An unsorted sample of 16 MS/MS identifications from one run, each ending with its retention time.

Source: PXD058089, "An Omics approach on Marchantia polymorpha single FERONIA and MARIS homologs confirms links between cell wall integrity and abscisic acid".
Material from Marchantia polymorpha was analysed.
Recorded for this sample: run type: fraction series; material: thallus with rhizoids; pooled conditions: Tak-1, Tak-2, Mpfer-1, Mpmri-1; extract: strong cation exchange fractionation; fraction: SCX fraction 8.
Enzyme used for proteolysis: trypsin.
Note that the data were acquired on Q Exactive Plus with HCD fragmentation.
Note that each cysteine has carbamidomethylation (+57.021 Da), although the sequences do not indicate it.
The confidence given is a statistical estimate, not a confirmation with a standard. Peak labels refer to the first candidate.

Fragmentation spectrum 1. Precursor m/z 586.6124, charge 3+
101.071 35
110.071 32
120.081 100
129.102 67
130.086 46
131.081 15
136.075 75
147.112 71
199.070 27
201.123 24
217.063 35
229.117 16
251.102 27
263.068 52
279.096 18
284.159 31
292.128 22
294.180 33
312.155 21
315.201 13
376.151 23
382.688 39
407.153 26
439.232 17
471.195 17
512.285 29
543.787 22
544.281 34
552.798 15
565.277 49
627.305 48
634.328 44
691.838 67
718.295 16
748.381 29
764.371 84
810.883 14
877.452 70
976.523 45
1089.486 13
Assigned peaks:
- y(1) +K, 147.112
- y(2) +F, 294.180
- y(4) +AF, 512.285
- y(5) +D, 627.305
- y(6) +H, 764.371
- y(6)²⁺, 382.688
- y(7) +L, 877.452
- y(7)²⁺, 439.232
- y(8) +V, 976.523
- y(9)²⁺ +Q, 552.798
- y(10)²⁺ +Y, 634.328
- y(11)²⁺ +D, 691.838
- y(12)²⁺ +I, 748.381
- b(2) +M(+15.99)D, 263.068
- b(3) +I, 376.151
- y(1)-H2O, 129.102
- y(1)-NH3, 130.086
- y(9)-H2O²⁺, 543.787
- y(9)-NH3²⁺, 544.281
- b(2)-CH4SO, 199.070
- b(3)-CH4SO, 312.155
- p-CH4SO³⁺, 565.277
- internal DI-CO, 201.123
- internal DI, 229.117
- internal DY-CO, 251.102
- internal DY, 279.096
- internal YQ, 292.128
- internal DYQ, 407.153
- internal HDAF, 471.195
- immonium Q, 101.071
- immonium H, 110.071
- immonium F, 120.081
- immonium Y, 136.075
Best candidate: M(+15.99)DIDYQVLHDAFFK - 99%
Retention time: 85.4 min

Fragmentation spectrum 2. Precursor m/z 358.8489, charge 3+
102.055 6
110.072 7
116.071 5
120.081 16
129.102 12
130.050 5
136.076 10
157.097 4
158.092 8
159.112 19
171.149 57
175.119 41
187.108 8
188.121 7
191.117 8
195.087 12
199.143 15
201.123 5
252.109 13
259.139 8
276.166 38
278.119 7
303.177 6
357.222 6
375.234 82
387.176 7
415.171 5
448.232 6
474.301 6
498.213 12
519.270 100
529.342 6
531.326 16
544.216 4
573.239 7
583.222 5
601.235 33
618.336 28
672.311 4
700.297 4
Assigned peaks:
- y(1) +R, 175.119
- y(2) +T, 276.166
- y(3) +V, 375.234
- y(3)²⁺, 188.121
- y(4) +V, 474.301
- y(5) +G, 531.326
- b(2) +GH, 195.087
- b(3) +G, 252.109
- b(4) +Y, 415.171
- b(5) +E, 544.216
- b(6) +G, 601.235
- b(7) +V, 700.297
- y(1)-NH3, 158.092
- y(2)-NH3, 259.139
- y(3)-H2O, 357.222
- b(6)-H2O, 583.222
- a(4), 387.176
- a(6), 573.239
- a(7), 672.311
- internal GV-CO, 129.102
- internal GV, 157.097
- internal VV-CO, 171.149
- internal VV, 199.143
- internal VT, 201.123
- immonium E, 102.055
- immonium H, 110.072
- immonium Y, 136.076
Best candidate: GHGYEGVVTR - 99%
Retention time: 24.9 min

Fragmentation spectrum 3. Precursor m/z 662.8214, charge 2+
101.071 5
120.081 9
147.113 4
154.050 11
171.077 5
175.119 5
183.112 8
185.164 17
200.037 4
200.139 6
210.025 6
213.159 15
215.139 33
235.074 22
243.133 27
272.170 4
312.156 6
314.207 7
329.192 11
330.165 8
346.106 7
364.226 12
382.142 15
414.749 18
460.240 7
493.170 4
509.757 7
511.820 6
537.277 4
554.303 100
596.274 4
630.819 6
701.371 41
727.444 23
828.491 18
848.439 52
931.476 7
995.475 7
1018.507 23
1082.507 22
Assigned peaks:
- y(1) +R, 175.119
- y(2) +P, 272.170
- y(3) +G, 329.192
- y(5) +PQ, 554.303
- y(6) +F, 701.371
- y(7) +F, 848.439
- y(8) +M(+15.99), 995.475
- y(9) +S, 1082.507
- b(2) +LE, 243.133
- b(3) +S, 330.165
- y(5)-NH3, 537.277
- y(8)-CH4SO, 931.476
- y(9)-CH4SO, 1018.507
- b(3)-H2O, 312.156
- a(2), 215.139
- p-CH4SO²⁺, 630.819
- internal SM(+15.99), 235.074
- internal SM(+15.99)F, 382.142
- immonium Q, 101.071
- immonium F, 120.081
Best candidate: LESM(+15.99)FFPQGPR - 99%
Retention time: 69.1 min

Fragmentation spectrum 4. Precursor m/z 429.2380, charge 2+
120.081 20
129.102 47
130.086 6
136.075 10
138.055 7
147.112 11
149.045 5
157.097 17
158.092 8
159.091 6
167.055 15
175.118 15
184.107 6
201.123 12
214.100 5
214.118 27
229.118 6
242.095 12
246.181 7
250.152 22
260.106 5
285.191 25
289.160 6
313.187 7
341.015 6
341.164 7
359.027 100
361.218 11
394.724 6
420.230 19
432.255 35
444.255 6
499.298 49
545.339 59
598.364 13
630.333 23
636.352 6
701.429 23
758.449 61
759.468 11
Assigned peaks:
- y(1) +R, 175.118
- y(3) +GG, 289.160
- y(5) +PL, 499.298
- y(5)²⁺, 250.152
- y(6) +V, 598.364
- b(2) +QM, 260.106
- y(1)-NH3, 158.092
- b(2)-H2O, 242.095
- b(3)-H2O, 341.164
- p-H2O²⁺, 420.230
Best candidate: QMVPLGGR - 98%
Likely co-fragmented peptide: VGGVLAVSR (2+), giving b(2) 157.097, b(3) 214.118, b(4) 313.187, y(3) 361.218, y(4) 432.255, y(5) 545.339, y(7) 701.429, y(8) 758.449
Retention time: 41.3 min

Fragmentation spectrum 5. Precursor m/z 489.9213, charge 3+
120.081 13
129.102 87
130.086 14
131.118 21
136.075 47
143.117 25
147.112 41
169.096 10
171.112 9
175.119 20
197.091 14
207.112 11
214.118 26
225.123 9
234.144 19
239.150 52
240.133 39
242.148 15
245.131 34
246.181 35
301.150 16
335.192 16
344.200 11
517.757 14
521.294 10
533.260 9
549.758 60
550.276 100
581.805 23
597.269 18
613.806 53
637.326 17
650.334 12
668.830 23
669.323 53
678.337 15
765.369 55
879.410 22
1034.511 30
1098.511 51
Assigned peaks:
- y(1) +K, 147.112
- y(2) +S, 234.144
- y(3) +T, 335.192
- y(5) +SV, 521.294
- y(6) +E, 650.334
- y(10), 1098.511
- y(10)²⁺, 549.758
- y(11)²⁺ +K, 613.806
- b(2) +IQ, 242.148
- y(1)-H2O, 129.102
- y(1)-NH3, 130.086
- y(10)-CH4SO, 1034.511
- y(10)-CH4SO²⁺, 517.757
- y(11)-CH4SO²⁺, 581.805
- y(12)-H2O²⁺, 668.830
- y(12)-NH3²⁺, 669.323
- b(2)-NH3, 225.123
- immonium F, 120.081
Best candidate: IQKPGFM(+15.99)ESVTSK - 99%
Retention time: 37.5 min

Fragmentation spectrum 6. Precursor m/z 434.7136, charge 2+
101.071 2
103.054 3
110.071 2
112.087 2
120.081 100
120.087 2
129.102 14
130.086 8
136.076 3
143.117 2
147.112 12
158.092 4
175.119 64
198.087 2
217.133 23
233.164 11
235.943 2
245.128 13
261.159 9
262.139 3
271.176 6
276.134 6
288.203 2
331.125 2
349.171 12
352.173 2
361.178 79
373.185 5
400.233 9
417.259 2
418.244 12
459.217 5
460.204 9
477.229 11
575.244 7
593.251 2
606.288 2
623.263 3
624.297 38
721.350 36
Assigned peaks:
- y(1) +K, 147.112
- y(2) +D, 262.139
- y(3) +S, 349.171
- y(4) +Q, 477.229
- y(5) +F, 624.297
- y(6) +P, 721.350
- y(6)²⁺, 361.178
- b(2) +FP, 245.128
- y(1)-H2O, 129.102
- y(1)-NH3, 130.086
- y(4)-H2O, 459.217
- y(4)-NH3, 460.204
- y(5)-H2O, 606.288
- y(6)-H2O²⁺, 352.173
- a(2), 217.133
- internal FQ, 276.134
- internal QSD, 331.125
- internal PFQ, 373.185
- internal PFQSD, 575.244
- immonium Q, 101.071
- immonium F, 120.081
Best candidate: FPFQSDK - 99%
Retention time: 46.2 min

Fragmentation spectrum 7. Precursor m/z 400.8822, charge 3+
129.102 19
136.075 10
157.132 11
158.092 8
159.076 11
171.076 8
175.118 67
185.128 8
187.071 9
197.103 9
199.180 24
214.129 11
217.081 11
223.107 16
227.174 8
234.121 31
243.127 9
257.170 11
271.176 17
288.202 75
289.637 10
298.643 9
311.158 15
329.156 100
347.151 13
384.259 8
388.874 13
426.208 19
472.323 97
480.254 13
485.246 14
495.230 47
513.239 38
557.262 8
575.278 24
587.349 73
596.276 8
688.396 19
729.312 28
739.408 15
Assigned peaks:
- y(1) +R, 175.118
- y(2) +L, 288.202
- y(4) +AL, 472.323
- y(5) +D, 587.349
- y(6) +T, 688.396
- b(2) +GR, 214.129
- b(3) +D, 329.156
- b(4) +P, 426.208
- b(5) +S, 513.239
- b(7) +TD, 729.312
- y(1)-NH3, 158.092
- y(2)-NH3, 271.176
- y(3)-NH3, 384.259
- b(2)-NH3, 197.103
- b(5)-H2O, 495.230
- b(6)-H2O, 596.276
- b(6)-H2O²⁺, 298.643
- a(5), 485.246
- internal AL-CO, 157.132
- internal DA-CO, 159.076
- internal AL, 185.128
- internal DA, 187.071
- internal LL-CO, 199.180
- internal TD, 217.081
- internal LL, 227.174
Best candidate: GRDPSTDALLR - 99%
Retention time: 37.6 min

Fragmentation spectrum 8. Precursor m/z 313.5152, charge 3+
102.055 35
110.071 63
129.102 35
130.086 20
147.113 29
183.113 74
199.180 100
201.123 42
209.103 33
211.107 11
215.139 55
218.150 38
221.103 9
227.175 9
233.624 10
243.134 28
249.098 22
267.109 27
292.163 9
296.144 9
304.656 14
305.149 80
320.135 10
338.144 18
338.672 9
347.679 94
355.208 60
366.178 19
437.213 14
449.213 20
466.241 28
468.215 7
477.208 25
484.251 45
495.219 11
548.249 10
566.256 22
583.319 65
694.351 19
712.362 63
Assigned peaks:
- y(1) +K, 147.113
- y(2) +A, 218.150
- y(3) +H, 355.208
- y(4) +E, 484.251
- y(5) +V, 583.319
- y(5)²⁺, 292.163
- y(6) +E, 712.362
- b(2) +LI, 227.175
- y(1)-H2O, 129.102
- y(1)-NH3, 130.086
- y(2)-NH3, 201.123
- y(4)-H2O, 466.241
- y(4)-H2O²⁺, 233.624
- y(6)-H2O, 694.351
- y(6)-H2O²⁺, 347.679
- a(2), 199.180
- internal HA, 209.103
- internal IE-CO, 215.139
- internal IE, 243.134
- internal EH-H2O, 249.098
- internal EH, 267.109
- internal EHA-H2O, 320.135
- internal EHA, 338.144
- internal VEH, 366.178
- internal VEHA, 437.213
- internal EVEH, 495.219
- immonium E, 102.055
- immonium H, 110.071
Best candidate: LIEVEHAK - 99%
Retention time: 22.6 min

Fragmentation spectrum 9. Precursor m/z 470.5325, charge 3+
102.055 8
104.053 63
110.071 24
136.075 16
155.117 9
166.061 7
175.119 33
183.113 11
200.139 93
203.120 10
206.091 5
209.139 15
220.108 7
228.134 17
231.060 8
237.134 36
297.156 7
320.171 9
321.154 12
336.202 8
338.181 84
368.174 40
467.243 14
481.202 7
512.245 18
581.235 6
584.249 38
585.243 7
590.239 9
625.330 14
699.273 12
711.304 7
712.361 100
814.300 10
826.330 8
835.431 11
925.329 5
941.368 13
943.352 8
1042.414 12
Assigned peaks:
- y(1) +R, 175.119
- y(2) +Y, 338.181
- y(4) +DM, 584.249
- y(5) +D, 699.273
- y(6) +D, 814.300
- y(7) +E, 943.352
- y(8) +V, 1042.414
- y(9)²⁺ +H, 590.239
- b(3) +MVH, 368.174
- b(4) +V, 467.243
- b(6) +ED, 711.304
- b(7) +D, 826.330
- b(8) +D, 941.368
- y(2)-H2O, 320.171
- y(2)-NH3, 321.154
- y(7)-H2O, 925.329
- y(9)-H2O²⁺, 581.235
- a(2), 203.120
- internal VH-CO, 209.139
- internal DD, 231.060
- internal VH, 237.134
- internal VHV, 336.202
- internal HVED, 481.202
- immonium E, 102.055
- immonium M, 104.053
- immonium H, 110.071
- immonium Y, 136.075
Best candidate: MVHVEDDDMYR - 99%
Retention time: 45.1 min

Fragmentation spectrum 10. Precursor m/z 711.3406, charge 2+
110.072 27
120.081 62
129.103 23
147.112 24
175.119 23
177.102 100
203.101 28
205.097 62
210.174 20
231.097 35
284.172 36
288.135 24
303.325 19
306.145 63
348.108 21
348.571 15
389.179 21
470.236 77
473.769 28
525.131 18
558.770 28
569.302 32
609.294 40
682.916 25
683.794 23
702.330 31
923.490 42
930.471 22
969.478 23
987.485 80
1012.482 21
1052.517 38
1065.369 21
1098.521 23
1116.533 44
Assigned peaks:
- y(1) +K, 147.112
- y(2) +H, 284.172
- y(4) +GE, 470.236
- y(5) +V, 569.302
- y(8) +TM(+15.99)L, 930.471
- y(9) +G, 987.485
- y(10) +E, 1116.533
- y(10)²⁺, 558.770
- y(11)²⁺ +T, 609.294
- b(2) +GF, 205.097
- b(3) +T, 306.145
- y(1)-H2O, 129.103
- y(9)-CH4SO, 923.490
- y(9)-H2O, 969.478
- y(10)-H2O, 1098.521
- b(3)-H2O, 288.135
- a(2), 177.102
- p-H2O²⁺, 702.330
- internal TE-CO, 203.101
- internal TE, 231.097
- immonium H, 110.072
- immonium F, 120.081
Best candidate: GFTEGTM(+15.99)LVGEHK - 99%
Retention time: 45.8 min

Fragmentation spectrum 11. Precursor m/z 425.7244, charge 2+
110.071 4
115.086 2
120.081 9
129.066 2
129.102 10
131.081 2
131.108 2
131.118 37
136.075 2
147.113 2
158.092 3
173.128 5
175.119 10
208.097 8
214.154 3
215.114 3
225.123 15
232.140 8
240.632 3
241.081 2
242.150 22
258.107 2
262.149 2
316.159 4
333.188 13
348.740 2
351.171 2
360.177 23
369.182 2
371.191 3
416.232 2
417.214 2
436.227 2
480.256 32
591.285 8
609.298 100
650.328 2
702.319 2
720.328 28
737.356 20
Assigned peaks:
- y(1) +R, 175.119
- y(2) +G, 232.140
- y(3) +T, 333.188
- y(4) +F, 480.256
- y(4)²⁺, 240.632
- y(5) +E, 609.298
- y(6) +Q, 737.356
- y(6)²⁺, 369.182
- b(2) +LQ, 242.150
- b(3) +E, 371.191
- y(1)-NH3, 158.092
- y(2)-NH3, 215.114
- y(3)-NH3, 316.159
- y(5)-H2O, 591.285
- y(6)-NH3, 720.328
- y(6)-H2O²⁺, 360.177
- b(2)-NH3, 225.123
- a(2), 214.154
- p-NH3²⁺, 417.214
- internal QE, 258.107
- immonium F, 120.081
Best candidate: LQEFTGR - 99%
Retention time: 30.2 min

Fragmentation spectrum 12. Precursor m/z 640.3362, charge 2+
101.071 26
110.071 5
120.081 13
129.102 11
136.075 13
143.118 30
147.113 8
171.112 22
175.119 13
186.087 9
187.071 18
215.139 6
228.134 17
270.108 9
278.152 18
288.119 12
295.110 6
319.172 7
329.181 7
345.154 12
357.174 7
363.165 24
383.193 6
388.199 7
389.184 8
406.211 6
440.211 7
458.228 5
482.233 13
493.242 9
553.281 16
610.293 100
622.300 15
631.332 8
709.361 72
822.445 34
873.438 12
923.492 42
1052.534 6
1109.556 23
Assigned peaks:
- y(1) +R, 175.119
- y(3) +SG, 319.172
- y(4) +Y, 482.233
- y(6) +GA, 610.293
- y(7) +V, 709.361
- y(8) +L, 822.445
- y(9) +T, 923.492
- y(10) +E, 1052.534
- y(11) +G, 1109.556
- b(2) +GL, 171.112
- b(3) +G, 228.134
- b(4) +E, 357.174
- b(5) +T, 458.228
- b(5)-H2O, 440.211
- a(2), 143.118
- a(4), 329.181
- p-H2O²⁺, 631.332
- internal GE, 187.071
- internal TL, 215.139
- internal GET-H2O, 270.108
- internal GET, 288.119
- immonium Y, 136.075
Best candidate: GLGETLVGAYSGR - 99%
Retention time: 72.0 min

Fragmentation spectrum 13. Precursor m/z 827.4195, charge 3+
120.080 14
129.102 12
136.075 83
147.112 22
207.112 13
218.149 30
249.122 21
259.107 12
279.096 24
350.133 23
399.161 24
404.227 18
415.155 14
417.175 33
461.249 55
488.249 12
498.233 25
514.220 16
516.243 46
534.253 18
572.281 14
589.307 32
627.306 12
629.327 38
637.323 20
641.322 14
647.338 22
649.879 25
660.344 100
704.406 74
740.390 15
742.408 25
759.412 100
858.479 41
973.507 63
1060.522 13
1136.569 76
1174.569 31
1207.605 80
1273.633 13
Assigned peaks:
- y(1) +K, 147.112
- y(2) +A, 218.149
- y(3) +W, 404.227
- y(4) +G, 461.249
- y(5) +Q, 589.307
- y(6) +A, 660.344
- y(7) +V, 759.412
- y(8) +V, 858.479
- y(9) +D, 973.507
- y(10) +Y, 1136.569
- y(11) +A, 1207.605
- b(5), 534.253
- b(6) +L, 647.338
- b(10), 1060.522
- b(11) +N, 1174.569
- b(12) +V, 1273.633
- y(1)-H2O, 129.102
- y(5)-NH3, 572.281
- b(2)-H2O, 259.107
- b(4)-H2O, 417.175
- b(5)-H2O, 516.243
- b(6)-H2O, 629.327
- b(7)-H2O, 742.408
- a(2), 249.122
- internal YD, 279.096
- internal AYD, 350.133
- internal DGQN, 415.155
- immonium F, 120.080
- immonium Y, 136.075
Best candidate: EFGTVLLDGQNVAYDVVAQGWAK - 99%
Retention time: 96.7 min

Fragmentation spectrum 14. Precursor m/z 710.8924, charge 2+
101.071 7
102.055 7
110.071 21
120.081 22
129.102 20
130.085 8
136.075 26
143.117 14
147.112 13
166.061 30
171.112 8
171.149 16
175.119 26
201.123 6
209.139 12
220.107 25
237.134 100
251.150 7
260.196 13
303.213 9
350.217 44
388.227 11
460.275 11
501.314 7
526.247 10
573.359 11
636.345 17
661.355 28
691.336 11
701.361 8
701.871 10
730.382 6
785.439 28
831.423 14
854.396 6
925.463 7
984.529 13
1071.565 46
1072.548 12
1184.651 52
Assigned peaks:
- y(1) +K, 147.112
- y(2) +I, 260.196
- y(4) +AE, 460.275
- y(5) +I, 573.359
- y(7) +PD, 785.439
- y(9) +AQ, 984.529
- y(10) +S, 1071.565
- y(11) +L, 1184.651
- y(12)²⁺ +H, 661.355
- b(2) +VH, 237.134
- b(3) +L, 350.217
- b(6) +SAQ, 636.345
- y(1)-H2O, 129.102
- y(1)-NH3, 130.085
- a(2), 209.139
- internal LS, 201.123
- internal HL, 251.150
- internal PDIAE, 526.247
- immonium Q, 101.071
- immonium E, 102.055
- immonium H, 110.071
Best candidate: VHLSAQPDIAEIK - 99%
Retention time: 60.2 min

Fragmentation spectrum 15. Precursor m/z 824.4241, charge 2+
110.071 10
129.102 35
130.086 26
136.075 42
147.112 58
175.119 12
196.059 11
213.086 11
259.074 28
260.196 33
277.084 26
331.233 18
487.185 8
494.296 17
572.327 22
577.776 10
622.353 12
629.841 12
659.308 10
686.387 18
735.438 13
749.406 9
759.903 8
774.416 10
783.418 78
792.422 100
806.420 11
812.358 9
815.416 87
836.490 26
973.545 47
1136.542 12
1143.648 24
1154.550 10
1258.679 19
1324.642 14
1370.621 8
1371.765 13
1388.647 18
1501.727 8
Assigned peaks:
- y(1) +K, 147.112
- y(2) +I, 260.196
- y(3) +A, 331.233
- y(4) +Y, 494.296
- y(5) +Q, 622.353
- y(6) +L, 735.438
- y(7) +T, 836.490
- y(8) +H, 973.545
- y(10) +GL, 1143.648
- y(10)²⁺, 572.327
- y(11) +D, 1258.679
- y(11)²⁺, 629.841
- y(12) +L, 1371.765
- y(12)²⁺, 686.387
- y(13)²⁺ +M(+15.99), 759.903
- b(2) +EM(+15.99), 277.084
- b(7), 812.358
- b(10) +TLQ, 1154.550
- b(10)²⁺, 577.776
- b(11)²⁺ +Y, 659.308
- b(12) +A, 1388.647
- b(13) +I, 1501.727
- y(1)-H2O, 129.102
- y(1)-NH3, 130.086
- b(2)-CH4SO, 213.086
- b(2)-H2O, 259.074
- b(4)-H2O, 487.185
- b(10)-H2O, 1136.542
- b(12)-CH4SO, 1324.642
- p-CH4SO²⁺, 792.422
- p-H2O²⁺, 815.416
- immonium H, 110.071
- immonium Y, 136.075
Best candidate: EM(+15.99)LDGLHTLQYAIK - 99%
Retention time: 76.2 min

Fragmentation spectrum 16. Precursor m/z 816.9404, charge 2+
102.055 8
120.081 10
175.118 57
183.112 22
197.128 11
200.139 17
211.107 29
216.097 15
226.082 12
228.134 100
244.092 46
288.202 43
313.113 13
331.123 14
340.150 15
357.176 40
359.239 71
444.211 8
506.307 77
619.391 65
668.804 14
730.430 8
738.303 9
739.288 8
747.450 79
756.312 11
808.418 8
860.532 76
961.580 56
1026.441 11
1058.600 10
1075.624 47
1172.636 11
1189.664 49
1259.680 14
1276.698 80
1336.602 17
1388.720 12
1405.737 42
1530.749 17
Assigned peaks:
- y(1) +R, 175.118
- y(2) +L, 288.202
- y(3) +A, 359.239
- y(4) +F, 506.307
- y(5) +L, 619.391
- y(6) +Q, 747.450
- y(7) +L, 860.532
- y(8) +T, 961.580
- y(9) +N, 1075.624
- y(10) +N, 1189.664
- y(11) +S, 1276.698
- y(12) +E, 1405.737
- b(2) +IN, 228.134
- b(3) +E, 357.176
- b(4) +S, 444.211
- y(9)-NH3, 1058.600
- y(10)-NH3, 1172.636
- y(11)-NH3, 1259.680
- y(12)-NH3, 1388.720
- b(2)-NH3, 211.107
- b(3)-NH3, 340.150
- b(7)-NH3, 756.312
- a(2), 200.139
- p-NH3²⁺, 808.418
- internal NT, 216.097
- internal NE-H2O, 226.082
- internal NE, 244.092
- internal NES-H2O, 313.113
- internal NES, 331.123
- immonium E, 102.055
- immonium F, 120.081
Best candidate: INESNNTLQLFALR - 99%
Retention time: 84.4 min